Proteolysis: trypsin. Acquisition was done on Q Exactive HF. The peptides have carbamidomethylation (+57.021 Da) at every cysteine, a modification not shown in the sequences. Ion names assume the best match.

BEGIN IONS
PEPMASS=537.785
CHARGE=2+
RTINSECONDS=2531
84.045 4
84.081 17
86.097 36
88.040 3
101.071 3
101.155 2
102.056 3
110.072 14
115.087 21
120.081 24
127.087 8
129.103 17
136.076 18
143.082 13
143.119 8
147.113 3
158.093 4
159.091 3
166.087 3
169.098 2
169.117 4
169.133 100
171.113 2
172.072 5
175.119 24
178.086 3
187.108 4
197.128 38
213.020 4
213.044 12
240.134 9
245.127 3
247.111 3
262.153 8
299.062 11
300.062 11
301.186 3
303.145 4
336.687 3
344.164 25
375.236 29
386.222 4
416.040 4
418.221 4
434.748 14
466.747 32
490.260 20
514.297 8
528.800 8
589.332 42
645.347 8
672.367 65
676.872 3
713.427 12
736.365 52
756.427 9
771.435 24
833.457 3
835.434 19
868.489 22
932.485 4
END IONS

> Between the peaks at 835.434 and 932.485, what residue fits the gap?
The gap equals 97.051 and corresponds to proline (P), which has a residue mass of 97.053.

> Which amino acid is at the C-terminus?
That is arginine (R).

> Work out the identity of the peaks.
672.367  y6-CH4SO
736.365  y6
589.332  y5
86.097  Imm-L/I
466.747  y8++
375.236  y3
344.164  internal-PVM[Oxidation]
175.119  y1
771.435  y7-CH4SO
868.489  y8-CH4SO
115.087  a2
490.260  y4
835.434  y7
434.748  y8-CH4SO++
143.082  b2
240.134  b3
262.153  y2
932.485  y8
418.221  y7++
158.093  y1-NH3
386.222  y7-CH4SO++
88.040  Imm-D
245.127  y2-NH3

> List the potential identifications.
AAPVM[Oxidation]VDLSR
Est. probability: 99%
Also possible: n/a

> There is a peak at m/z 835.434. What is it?
The identity of the m/z 835.434 peak is y7: the last 7 residues (VMVDLSR), charge 1+.